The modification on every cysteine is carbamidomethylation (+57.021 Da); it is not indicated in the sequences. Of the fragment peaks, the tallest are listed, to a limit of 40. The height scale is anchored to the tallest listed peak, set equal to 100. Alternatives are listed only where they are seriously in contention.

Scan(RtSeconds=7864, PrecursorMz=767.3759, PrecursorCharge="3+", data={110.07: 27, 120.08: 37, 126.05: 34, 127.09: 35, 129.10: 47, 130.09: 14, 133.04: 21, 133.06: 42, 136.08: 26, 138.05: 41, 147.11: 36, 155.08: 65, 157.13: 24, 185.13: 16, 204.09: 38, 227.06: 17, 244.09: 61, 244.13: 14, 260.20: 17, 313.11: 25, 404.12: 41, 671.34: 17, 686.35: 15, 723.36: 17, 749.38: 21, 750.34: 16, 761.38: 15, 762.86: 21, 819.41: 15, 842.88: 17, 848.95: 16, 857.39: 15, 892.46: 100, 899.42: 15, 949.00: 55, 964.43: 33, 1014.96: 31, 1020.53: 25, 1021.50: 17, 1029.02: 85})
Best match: DQCISELISRHEEESNILK - 90%
Modifications: only the fixed ones
Molecular formula: C95H158N28O36S
Theoretical neutral mass: 2299.1114 Da
Mass error: -2.4 ppm
Matched intensity: 49%
Backbone bonds with an ion: 8 of 18
From protein: RB1-inducible coiled-coil protein 1 (RB1CC1, Q8TDY2)
Ion assignments: {"Imm-H": 110.07, "y1-18": 129.10, "y1-17": 130.09, "Imm-C(cam)": 133.04, "y1": 147.11, "b2-17": 227.06, "b2": 244.09, "y2": 260.20, "b3": 404.12, "y11^2": 671.34, "y17^3": 686.35, "y14^2": 848.95, "y15^2": 892.46, "y16^2": 949.00, "b16^2": 964.43, "y17^2": 1029.02}

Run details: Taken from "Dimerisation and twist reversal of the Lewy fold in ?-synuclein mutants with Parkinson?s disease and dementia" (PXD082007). The origin of the sample is Homo sapiens. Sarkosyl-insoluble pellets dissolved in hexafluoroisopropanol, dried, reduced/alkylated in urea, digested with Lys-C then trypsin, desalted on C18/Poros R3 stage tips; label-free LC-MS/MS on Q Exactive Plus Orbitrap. Conditions of this sample: material: brain; extract: sarkosyl-insoluble fraction; method: label-free LC-MS/MS, Q Exactive Plus. The digest was prepared with trypsin. Note that fragmentation was by HCD.